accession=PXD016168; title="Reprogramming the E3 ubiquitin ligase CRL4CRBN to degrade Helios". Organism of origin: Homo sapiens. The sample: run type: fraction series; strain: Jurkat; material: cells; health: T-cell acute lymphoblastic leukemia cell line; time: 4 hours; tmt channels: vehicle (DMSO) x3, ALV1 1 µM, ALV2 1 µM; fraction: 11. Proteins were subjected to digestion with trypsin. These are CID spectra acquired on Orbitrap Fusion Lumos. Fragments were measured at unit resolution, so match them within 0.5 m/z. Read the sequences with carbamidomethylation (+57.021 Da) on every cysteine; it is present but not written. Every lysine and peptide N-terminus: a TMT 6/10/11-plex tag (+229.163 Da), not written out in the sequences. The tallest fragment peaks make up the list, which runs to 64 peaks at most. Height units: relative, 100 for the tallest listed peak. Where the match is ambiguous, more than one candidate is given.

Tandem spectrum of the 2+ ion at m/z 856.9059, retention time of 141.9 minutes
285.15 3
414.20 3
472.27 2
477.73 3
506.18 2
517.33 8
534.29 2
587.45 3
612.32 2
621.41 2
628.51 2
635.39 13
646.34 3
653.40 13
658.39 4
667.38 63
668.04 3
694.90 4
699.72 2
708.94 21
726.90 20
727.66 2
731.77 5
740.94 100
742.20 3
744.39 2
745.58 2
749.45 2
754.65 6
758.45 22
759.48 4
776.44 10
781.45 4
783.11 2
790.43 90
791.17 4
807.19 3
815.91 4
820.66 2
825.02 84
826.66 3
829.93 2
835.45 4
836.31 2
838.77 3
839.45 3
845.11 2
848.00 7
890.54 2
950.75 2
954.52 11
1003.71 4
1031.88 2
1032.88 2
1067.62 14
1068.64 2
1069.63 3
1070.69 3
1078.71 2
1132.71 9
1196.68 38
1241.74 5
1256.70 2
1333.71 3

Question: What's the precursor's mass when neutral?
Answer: Computed: 1711.797 Da. Method: (m/z − 1.00728) × 2.

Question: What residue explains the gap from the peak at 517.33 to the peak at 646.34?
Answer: They sit 129.01 apart, and that matches glutamate (E) (residue mass 129.04).

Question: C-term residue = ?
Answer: Aspartate, written D.

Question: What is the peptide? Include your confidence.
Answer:
- EFTM(ox)AEIEHFVD - 98%

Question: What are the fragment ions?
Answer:
517.33 → y4
646.34 → y5
667.38 → b9^2
740.94 → b10^2
790.43 → b11^2
848.00 → p-H2O^2
954.52 → b6
1067.62 → b7
1068.64 → b7 13C
1196.68 → b8
1333.71 → b9

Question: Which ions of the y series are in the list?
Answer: y4 and y5.